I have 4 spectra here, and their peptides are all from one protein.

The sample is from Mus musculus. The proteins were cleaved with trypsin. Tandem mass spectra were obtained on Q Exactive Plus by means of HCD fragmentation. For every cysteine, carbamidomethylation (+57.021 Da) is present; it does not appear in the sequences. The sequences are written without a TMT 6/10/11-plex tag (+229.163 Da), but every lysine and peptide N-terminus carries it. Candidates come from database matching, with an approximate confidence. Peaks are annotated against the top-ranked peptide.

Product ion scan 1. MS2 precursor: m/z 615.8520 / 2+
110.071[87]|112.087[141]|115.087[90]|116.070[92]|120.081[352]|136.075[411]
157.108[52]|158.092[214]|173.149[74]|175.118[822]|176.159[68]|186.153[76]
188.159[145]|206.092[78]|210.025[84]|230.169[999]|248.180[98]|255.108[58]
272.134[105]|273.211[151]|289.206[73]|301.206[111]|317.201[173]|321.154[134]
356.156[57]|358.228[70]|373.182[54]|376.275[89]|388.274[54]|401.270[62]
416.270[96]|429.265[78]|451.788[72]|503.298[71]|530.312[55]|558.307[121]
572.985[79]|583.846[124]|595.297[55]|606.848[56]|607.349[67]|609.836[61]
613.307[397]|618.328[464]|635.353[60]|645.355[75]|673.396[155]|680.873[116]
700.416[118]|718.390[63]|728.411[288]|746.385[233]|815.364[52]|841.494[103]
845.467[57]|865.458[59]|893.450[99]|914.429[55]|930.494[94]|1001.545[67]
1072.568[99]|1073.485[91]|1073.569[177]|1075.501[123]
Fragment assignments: [(175.118, "y1"), (673.396, "y6"), (930.494, "y9"), (301.206, "b1"), (358.228, "b2"), (429.265, "b3"), (558.307, "b4"), (728.411, "b6"), (841.494, "b7"), (157.108, "y1-18"), (158.092, "y1-17"), (272.134, "y2-17"), (373.182, "y3-17"), (273.211, "a1"), (401.270, "a3"), (530.312, "a4"), (700.416, "a6"), (606.848, "precursor-18^2+"), (112.087, "Imm-R-17"), (230.169, "cleaved tag"), (607.349, "precursor-18^2+ isotope")]
First choice: AGAEGILTNR (prob. 99%)

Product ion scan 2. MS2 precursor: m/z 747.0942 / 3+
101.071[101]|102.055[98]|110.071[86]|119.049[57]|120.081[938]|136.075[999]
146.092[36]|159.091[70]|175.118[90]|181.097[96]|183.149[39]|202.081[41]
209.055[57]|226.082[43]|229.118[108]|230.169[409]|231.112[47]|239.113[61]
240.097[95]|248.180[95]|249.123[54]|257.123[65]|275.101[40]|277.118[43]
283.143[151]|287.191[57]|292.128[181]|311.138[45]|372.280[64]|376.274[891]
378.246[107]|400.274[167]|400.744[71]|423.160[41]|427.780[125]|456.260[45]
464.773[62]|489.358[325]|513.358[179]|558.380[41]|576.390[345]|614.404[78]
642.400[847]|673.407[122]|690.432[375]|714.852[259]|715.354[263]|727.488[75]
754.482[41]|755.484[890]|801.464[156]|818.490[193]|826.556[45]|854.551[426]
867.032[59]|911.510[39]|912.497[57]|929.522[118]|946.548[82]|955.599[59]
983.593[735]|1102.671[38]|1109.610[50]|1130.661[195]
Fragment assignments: [(376.274, "y1"), (489.358, "y2"), (576.390, "y3"), (690.432, "y4"), (818.490, "y5"), (946.548, "y6"), (1109.610, "y7"), (287.191, "b1"), (400.274, "b2"), (513.358, "b3"), (642.400, "b4"), (755.484, "b5"), (854.551, "b6"), (983.593, "b7"), (1130.661, "b8"), (558.380, "y3-18"), (673.407, "y4-17"), (801.464, "y5-17"), (400.744, "y5-18^2+"), (929.522, "y6-17"), (464.773, "y6-18^2+"), (372.280, "a2"), (614.404, "a4"), (727.488, "a5"), (826.556, "a6"), (955.599, "a7"), (1102.671, "a8"), (202.081, "int(NS)"), (229.118, "int(VE)"), (249.123, "int(EF-28)"), (257.123, "int(QQ)"), (277.118, "int(EF)"), (283.143, "int(FY-28)"), (292.128, "int(YQ)"), (311.138, "int(FY)"), (101.071, "Imm-Q"), (102.055, "Imm-E"), (120.081, "Imm-F"), (136.075, "Imm-Y"), (230.169, "cleaved tag")]
First choice: GLLELVEFYQQNSLK (prob. 99%)

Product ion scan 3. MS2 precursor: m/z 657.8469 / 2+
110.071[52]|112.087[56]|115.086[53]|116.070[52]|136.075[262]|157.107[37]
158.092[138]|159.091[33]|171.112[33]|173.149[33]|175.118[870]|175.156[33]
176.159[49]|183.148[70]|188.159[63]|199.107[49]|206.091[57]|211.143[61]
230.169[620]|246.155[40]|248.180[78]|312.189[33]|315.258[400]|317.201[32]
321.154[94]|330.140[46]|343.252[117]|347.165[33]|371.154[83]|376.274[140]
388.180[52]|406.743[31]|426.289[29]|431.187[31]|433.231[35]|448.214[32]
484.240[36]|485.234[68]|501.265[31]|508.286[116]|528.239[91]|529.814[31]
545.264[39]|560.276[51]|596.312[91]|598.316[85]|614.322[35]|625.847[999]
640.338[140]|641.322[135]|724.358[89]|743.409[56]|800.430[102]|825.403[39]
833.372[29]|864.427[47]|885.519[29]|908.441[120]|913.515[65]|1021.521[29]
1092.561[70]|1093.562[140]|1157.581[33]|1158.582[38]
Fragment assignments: [(175.118, "y1"), (508.286, "y4"), (724.358, "y6"), (825.403, "y7"), (343.252, "b1"), (864.427, "b6"), (157.107, "y1-18"), (158.092, "y1-17"), (321.154, "y2-17"), (908.441, "y8-64"), (426.289, "b2-64"), (743.409, "b5-64"), (800.430, "b6-64"), (913.515, "b7-64"), (315.258, "a1"), (625.847, "precursor-64^2+"), (112.087, "Imm-R-17"), (136.075, "Imm-Y"), (230.169, "cleaved tag")]
First choice: IM[+15.9949]TSEGLYR (prob. 99%)

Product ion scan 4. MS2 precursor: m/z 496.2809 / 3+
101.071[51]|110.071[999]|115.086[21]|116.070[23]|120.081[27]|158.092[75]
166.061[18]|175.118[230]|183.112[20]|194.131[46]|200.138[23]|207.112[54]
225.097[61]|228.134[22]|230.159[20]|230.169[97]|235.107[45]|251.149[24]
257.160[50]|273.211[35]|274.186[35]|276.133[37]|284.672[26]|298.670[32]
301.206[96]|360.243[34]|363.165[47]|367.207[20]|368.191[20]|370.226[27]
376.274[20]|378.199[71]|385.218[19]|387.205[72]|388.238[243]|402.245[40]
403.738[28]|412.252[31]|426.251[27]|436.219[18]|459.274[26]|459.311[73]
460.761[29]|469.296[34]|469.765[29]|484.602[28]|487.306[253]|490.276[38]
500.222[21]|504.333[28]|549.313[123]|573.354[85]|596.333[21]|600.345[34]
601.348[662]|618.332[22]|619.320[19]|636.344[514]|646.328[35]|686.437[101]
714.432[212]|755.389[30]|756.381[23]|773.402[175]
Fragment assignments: [(175.118, "y1"), (274.186, "y2"), (402.245, "y3"), (549.313, "y4"), (636.344, "y5"), (773.402, "y6"), (387.205, "y6^2+"), (301.206, "b1"), (388.238, "b2"), (487.306, "b3"), (601.348, "b4"), (714.432, "b5"), (426.251, "b6^2+"), (469.765, "b7^2+"), (158.092, "y1-17"), (257.160, "y2-17"), (385.218, "y3-17"), (618.332, "y5-18"), (619.320, "y5-17"), (755.389, "y6-18"), (756.381, "y6-17"), (378.199, "y6-18^2+"), (370.226, "b2-18"), (469.296, "b3-18"), (460.761, "b7-18^2+"), (273.211, "a1"), (360.243, "a2"), (459.311, "a3"), (573.354, "a4"), (686.437, "a5"), (490.276, "precursor-18^3+"), (200.138, "int(NL-28)"), (207.112, "int(SF-28)"), (225.097, "int(HS)"), (228.134, "int(NL)"), (235.107, "int(SF)"), (251.149, "int(LH)"), (276.133, "int(FQ)"), (363.165, "int(SFQ)"), (500.222, "int(HSFQ)"), (101.071, "Imm-Q"), (110.071, "Imm-H"), (120.081, "Imm-F"), (230.169, "cleaved tag")]
First choice: ASVNLHSFQVR (prob. 99%)

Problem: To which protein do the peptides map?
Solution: Proto-oncogene vav (Vav1, P27870).

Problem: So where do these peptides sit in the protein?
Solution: ASVNLHSFQVR (445-455), AGAEGILTNR (679-688), IMTSEGLYR (720-728), GLLELVEFYQQNSLK (737-751).

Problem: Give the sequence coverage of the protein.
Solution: 5% of the sequence (45 out of 845 residues).